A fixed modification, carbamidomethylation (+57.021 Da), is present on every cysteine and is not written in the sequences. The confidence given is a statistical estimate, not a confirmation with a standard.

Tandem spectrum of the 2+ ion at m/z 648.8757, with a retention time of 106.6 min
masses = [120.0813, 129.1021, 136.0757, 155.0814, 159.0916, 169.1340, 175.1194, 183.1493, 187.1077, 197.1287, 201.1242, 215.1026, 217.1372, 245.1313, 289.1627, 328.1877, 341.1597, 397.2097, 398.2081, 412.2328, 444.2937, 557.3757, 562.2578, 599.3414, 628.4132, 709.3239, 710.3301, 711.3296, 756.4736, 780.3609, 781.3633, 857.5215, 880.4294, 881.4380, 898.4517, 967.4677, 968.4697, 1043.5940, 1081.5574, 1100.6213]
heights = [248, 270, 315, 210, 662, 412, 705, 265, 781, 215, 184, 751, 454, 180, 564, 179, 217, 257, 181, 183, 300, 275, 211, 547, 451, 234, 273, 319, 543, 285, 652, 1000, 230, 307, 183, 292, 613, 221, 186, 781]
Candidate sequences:
1. VPGWTQAIVIGR (prob. 99%)
PTMs: none
Calculated mass: 1295.7350 Da
Precursor error: +1.4 ppm
Matched intensity: 43%
Bonds covered: 9 of 11
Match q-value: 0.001
Protein match: Isocitrate dehydrogenase [NADP] (DPMN_020982, A0A9D4NM55)
Order taken from the database: V9-G11
What each peak is: internal PG at 155.0814 | immonium W at 159.0916 | a2 at 169.1340 | y1 at 175.1194 | b2 at 197.1287 | internal PGW at 341.1597 | y4 at 444.2937 | y5 at 557.3757 | y11^2 at 599.3414 | y6 at 628.4132 | y7 at 756.4736 | y8 at 857.5215 | y9 at 1043.5940 | y10 at 1100.6213

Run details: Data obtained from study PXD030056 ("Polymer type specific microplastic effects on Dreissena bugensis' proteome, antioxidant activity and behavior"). The sample under study is from Dreissena rostriformis bugensis. Sample conditions: material: digestive gland. Proteolysis was carried out with trypsin. The mass spectrometer used for acquisition was Q Exactive HF-X.